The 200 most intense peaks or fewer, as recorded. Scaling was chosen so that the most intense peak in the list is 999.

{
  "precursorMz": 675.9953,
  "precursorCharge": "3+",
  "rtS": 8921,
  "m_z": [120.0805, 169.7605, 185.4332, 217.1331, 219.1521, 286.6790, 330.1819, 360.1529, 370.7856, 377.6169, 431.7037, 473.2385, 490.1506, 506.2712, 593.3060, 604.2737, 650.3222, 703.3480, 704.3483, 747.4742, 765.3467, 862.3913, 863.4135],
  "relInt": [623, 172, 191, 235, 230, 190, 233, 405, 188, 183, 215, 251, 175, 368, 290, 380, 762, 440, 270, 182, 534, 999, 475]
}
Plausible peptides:
- PFDLMVFVTNPDGSPAYR (almost certain)
Modified residues: none
Chemical formula: C93H136N22O27S
Calculated monoisotopic mass: 2024.9666 Da
Mass error: -1.2 ppm
Intensity explained: 72%
Backbone bonds with an ion: 9 of 17
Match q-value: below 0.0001
Protein match: Complement C3 (C3, P01024)
Location: 369-386
Precursor neutral mass: 2024.964 Da
Cleavage: one end was not made by the enzyme
Residues whose order the peaks leave open: P1-D3, F7-N10, P15-R18
Labelled peaks:
- 506.2712: y4
- 593.3060: y5
- 650.3222: y6
- 765.3467: y7
- 862.3913: y8
- 431.7037: y8++
- 360.1529: b3
- 473.2385: b4
- 604.2737: b5
- 703.3480: b6
- 217.1331: a2
- 120.0805: F immonium
- 704.3483: b6 M+1

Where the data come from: Species of origin: Homo sapiens. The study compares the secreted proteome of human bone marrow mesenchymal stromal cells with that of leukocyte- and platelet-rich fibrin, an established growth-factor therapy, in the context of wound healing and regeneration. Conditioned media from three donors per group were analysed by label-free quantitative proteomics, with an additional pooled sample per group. Sample details: material: L-PRF conditioned medium; extract: conditioned medium, 3 kDa ultrafiltration. Proteins were subjected to digestion with trypsin. How were the spectra acquired? On LTQ Orbitrap Elite, using HCD.